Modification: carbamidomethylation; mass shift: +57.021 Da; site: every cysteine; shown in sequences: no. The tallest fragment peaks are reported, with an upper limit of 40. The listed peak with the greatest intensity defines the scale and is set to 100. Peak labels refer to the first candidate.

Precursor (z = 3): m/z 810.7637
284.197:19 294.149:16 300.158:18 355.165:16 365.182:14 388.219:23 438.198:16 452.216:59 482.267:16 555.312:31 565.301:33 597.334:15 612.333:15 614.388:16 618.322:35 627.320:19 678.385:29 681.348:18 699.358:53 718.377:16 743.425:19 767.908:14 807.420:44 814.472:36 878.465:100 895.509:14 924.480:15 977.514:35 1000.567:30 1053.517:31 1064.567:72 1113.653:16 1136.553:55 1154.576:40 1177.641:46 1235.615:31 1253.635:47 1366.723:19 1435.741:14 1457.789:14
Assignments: 294.149 y2 +M[Oxidation]K; 365.182 y3 +A; 452.216 y4 +S; 565.301 y5 +I; 678.385 y6 +L; 807.420 y7 +E; 878.465 y8 +A; 1064.567 y10 +SV; 1177.641 y11 +I; 284.197 b3 +LGL; 555.312 b6 +AAE; 612.333 b7 +G; 699.358 b8 +S; 924.480 b11 +PAG; 1053.517 b12 +E; 1154.576 b13 +T; 1253.635 b14 +V; 1366.723 b15 +I; 388.219 y4-64; 614.388 y6-64; 743.425 y7-64; 1000.567 y10-64; 1113.653 y11-64; 681.348 b8-18; 1136.553 b13-18; 1235.615 b14-18; 1435.741 b16-18
Proposed sequence: LGLAAEGSPAGETVISVAELISAM[Oxidation]K
Est. probability: 0.99
Elemental formula: C105H180N26O37S
Calculated monoisotopic mass: 2429.2723 Da
Intensity explained: 78%
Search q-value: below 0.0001
Neutral mass: 2429.269 Da

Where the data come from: Species: Sus scrofa domesticus. The proteins underwent trypsin digestion. The instrument used was TripleTOF 5600.